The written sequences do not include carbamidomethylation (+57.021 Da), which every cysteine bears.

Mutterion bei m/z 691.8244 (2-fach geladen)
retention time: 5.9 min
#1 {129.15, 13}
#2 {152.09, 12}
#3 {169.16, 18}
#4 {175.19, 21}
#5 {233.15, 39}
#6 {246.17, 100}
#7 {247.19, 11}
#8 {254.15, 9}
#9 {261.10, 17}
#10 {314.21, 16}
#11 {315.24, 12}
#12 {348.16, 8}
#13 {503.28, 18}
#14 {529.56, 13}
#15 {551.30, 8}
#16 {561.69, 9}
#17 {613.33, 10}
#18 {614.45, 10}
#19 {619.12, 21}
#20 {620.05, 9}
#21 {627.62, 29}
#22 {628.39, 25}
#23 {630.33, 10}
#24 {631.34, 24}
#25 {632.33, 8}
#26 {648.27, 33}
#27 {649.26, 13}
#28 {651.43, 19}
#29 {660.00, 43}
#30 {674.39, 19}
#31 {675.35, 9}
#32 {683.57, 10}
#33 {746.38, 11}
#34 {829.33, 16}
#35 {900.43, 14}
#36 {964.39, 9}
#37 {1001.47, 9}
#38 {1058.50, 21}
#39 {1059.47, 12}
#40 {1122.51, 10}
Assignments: y1 +R 175.19; y2 +A 246.17; y5 +AAD 503.28; y6 +K 631.34; y7 +D 746.38; y9 +AM(ox) 964.39; y11 +GT 1122.51; y11++ 561.69; b2 +M(ox)L 261.10; y6-H2O 613.33; a2 233.15; y6 M+1 632.33
Best hit: M(ox)LGTAM(ox)DKAADAR
Chance of being right: 0.99
Formula: C54H95N17O21S2
Calculated mass: 1381.6330 Da
Mass error: +0.9 ppm
Intensity explained: 39%
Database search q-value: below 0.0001
Protein: Cytochrome c-552 (nrfA, P0ABL0)
Species: Escherichia coli

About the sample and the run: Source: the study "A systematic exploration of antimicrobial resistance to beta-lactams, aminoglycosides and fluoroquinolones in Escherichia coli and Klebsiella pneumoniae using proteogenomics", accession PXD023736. The sample was prepared from Escherichia coli. Overnight Mueller-Hinton II broth cultures pelleted; lysis in deoxycholate buffer with heat and sonication, reduction, alkylation, acetone precipitation, trypsin digestion; nano-LC C18 90-min gradient, Orbitrap Fusion Lumos DDA, HCD with ion trap MS/MS. Cleavage enzyme: trypsin. Fragment spectra were generated by HCD and measured on Orbitrap Fusion Lumos. Fragment masses are of low resolution, good to about 0.5 m/z.